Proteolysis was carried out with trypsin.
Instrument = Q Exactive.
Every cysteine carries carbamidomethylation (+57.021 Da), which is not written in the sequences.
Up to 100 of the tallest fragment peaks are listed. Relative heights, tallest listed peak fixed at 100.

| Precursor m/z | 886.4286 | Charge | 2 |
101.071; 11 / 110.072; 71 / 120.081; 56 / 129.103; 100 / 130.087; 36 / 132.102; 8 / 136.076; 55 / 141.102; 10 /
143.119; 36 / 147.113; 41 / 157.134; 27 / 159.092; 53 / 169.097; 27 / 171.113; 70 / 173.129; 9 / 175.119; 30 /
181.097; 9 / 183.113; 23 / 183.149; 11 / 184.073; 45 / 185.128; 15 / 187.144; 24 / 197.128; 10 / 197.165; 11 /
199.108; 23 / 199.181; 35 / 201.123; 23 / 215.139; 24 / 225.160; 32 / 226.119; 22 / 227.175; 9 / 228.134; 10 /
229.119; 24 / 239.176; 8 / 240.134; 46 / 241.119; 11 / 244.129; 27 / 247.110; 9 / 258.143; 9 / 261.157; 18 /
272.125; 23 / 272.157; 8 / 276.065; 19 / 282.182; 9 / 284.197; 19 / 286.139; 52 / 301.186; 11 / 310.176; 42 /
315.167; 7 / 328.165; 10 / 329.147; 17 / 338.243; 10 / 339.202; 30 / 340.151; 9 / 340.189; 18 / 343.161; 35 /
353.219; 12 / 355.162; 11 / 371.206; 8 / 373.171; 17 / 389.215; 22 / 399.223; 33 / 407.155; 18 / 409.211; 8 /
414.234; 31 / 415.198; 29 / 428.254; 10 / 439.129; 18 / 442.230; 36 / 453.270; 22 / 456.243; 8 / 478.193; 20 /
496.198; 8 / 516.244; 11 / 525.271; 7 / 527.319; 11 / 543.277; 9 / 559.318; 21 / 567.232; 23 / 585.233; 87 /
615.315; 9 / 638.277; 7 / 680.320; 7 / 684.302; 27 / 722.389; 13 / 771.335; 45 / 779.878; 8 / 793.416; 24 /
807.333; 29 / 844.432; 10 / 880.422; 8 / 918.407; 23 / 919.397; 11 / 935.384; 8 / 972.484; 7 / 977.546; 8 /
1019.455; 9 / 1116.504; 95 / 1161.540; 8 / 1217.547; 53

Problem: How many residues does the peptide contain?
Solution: Number of residues: 16.

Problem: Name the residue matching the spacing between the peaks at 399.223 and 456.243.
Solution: Spacing 57.020 -> glycine (G), residue mass 57.021.

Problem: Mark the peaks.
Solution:
ion	m/z
y1 +K	147.11
y2 +Y	310.18
y4 +CD	585.23
y5 +V	684.30
y6 +S	771.34
y7 +F	918.41
y8 +T	1019.46
y9 +P	1116.50
y10 +T	1217.55
b2 +LG	171.11
b3 +L	284.20
b4 +D	399.22
b5 +G	456.24
y1-H2O	129.10
y1-NH3	130.09
a2	143.12
a5	428.25
int(GVT-H2O)	240.13
int(GVT)	258.14
int(DGV)	272.13
int(GLD)	286.14
int(GLDG)	343.16
int(DGVT)	373.17
int(CDY)	439.13
Imm-F	120.08
Imm-Y	136.08

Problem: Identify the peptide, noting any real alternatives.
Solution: LGLDGVTPTFSVCDYK
Assignment confidence: firm

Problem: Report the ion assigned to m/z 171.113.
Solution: m/z 171.113 represents b2, namely the first 2 residues (LG), charge 1+.